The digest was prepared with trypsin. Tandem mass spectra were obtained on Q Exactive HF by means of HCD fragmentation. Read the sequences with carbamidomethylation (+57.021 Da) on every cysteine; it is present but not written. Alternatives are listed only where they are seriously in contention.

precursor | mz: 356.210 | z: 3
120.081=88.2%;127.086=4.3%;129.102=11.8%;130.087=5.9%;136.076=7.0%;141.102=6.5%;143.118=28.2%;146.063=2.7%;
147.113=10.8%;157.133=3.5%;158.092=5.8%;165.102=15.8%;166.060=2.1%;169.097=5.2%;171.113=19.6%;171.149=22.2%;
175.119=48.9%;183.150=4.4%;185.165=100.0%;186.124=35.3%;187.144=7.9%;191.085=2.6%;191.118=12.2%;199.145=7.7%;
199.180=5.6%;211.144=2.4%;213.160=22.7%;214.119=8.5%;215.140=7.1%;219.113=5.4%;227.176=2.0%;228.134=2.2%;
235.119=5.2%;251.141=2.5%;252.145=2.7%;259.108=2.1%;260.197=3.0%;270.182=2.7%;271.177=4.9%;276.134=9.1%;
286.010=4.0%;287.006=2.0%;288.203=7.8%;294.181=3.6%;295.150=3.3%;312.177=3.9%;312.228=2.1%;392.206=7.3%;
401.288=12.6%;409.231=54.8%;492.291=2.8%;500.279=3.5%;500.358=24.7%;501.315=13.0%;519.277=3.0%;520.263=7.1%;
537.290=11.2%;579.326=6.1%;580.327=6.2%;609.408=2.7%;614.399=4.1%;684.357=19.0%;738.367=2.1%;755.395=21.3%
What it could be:
1) LVVAFQPHR (prob. 99%)
Bonds covered: 7 of 8
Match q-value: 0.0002
Neutral mass: 1065.608 Da
Assigned peaks: a2 at 185.165; imm F at 120.081; y3 at 409.231; y1 at 175.119; int(VA-CO) at 143.118; b2 at 213.160; int(VV-CO) at 171.149; y6 at 755.395; int(VA) at 171.113; y5 at 684.357; int(AF-CO) at 191.118; y4 at 537.290; int(FQ) at 276.134; int(VV) at 199.145; y3-NH3 at 392.206; y4-NH3 at 520.263; y1-NH3 at 158.092; int(AF) at 219.113; int(PH) at 235.119; y2 at 312.177; y2-NH3 at 295.150; y4-H2O at 519.277; int(VVA) at 270.182; b3 at 312.228; y6-NH3 at 738.367